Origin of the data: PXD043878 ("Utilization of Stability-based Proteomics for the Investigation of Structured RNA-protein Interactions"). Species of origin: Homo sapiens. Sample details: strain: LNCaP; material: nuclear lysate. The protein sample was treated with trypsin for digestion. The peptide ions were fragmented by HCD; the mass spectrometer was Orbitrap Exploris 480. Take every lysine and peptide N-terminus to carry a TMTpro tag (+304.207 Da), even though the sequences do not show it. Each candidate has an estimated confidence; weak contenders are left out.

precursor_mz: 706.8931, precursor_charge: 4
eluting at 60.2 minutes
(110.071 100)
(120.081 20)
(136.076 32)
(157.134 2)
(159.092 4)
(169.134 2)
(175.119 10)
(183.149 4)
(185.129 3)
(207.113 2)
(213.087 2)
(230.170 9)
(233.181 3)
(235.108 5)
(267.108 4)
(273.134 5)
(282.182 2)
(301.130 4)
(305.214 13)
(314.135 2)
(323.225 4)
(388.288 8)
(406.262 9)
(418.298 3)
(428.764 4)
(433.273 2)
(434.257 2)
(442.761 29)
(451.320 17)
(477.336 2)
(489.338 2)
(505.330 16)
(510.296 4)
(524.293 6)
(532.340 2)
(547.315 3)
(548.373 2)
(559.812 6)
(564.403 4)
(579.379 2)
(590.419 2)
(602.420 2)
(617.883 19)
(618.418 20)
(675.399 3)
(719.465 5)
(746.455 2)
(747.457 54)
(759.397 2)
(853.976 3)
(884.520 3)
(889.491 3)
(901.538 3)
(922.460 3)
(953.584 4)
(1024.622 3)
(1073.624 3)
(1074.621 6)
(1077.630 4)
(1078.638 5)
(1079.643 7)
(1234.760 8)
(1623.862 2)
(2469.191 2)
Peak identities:
110.07 immonium H
120.08 immonium F
136.08 immonium Y
157.13 int(AL-CO)
175.12 y1
185.13 int(AL)
207.11 int(YA-CO)
213.09 int(DP)
235.11 int(YA)
267.11 int(EH)
273.13 int(HY-CO)
282.18 int(PLA)
301.13 int(HY)
305.21 tag ion
406.26 b1
442.76 b5²⁺
477.34 a2
505.33 b2
524.29 b6²⁺
559.81 b7²⁺
590.42 a3
617.88 y8²⁺
618.42 b3
675.40 y9²⁺
719.47 a4
747.46 b4
853.98 y12²⁺
884.52 b5
889.49 y13²⁺
953.58 y5
1024.62 y6
1234.76 y8
Putative IDs:
- TVLEHYALEDDPLAAFKQR | 99%
Modifications: only the fixed ones
Bonds covered: 12 of 18
Source protein: Mitochondrial import inner membrane translocase subunit TIM50 (TIMM50, Q3ZCQ8)
Protein positions: 296-314
Order not fixed by the main ion series: L8-D10, P12-L13, A15-Q18